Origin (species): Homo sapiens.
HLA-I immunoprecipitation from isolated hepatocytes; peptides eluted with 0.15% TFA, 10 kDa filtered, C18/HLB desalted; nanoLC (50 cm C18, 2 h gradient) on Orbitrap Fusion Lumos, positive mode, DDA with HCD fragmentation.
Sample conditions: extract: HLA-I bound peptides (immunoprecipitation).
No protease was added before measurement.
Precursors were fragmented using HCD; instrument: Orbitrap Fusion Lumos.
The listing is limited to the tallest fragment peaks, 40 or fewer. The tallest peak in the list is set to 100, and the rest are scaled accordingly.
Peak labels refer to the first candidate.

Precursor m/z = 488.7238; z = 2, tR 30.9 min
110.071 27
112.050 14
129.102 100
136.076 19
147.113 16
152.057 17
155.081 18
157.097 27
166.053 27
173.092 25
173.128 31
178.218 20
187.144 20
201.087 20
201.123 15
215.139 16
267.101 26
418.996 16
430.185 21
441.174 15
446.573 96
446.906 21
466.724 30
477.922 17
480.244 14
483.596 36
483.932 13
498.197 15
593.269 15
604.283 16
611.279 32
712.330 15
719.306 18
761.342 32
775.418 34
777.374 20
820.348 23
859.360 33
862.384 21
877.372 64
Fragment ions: 166.053 is y1, 267.101 is y2, 719.306 is y6, 820.348 is y7, 877.372 is y8, 157.097 is b2, 859.360 is y8-18, 430.185 is y8-18^2+, 129.102 is a2, 441.174 is TDSH internal, 110.071 is imm H
Peptide candidates: {"VGTDSHITM(ox)": "99%"}
Modified residues: oxidation on M9; Elemental formula: C39H65N11O16S; Calculated monoisotopic mass: 975.4331 Da; Intensity explained: 36%; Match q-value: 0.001; Taxon: Homo sapiens; Neutral mass: 975.433 Da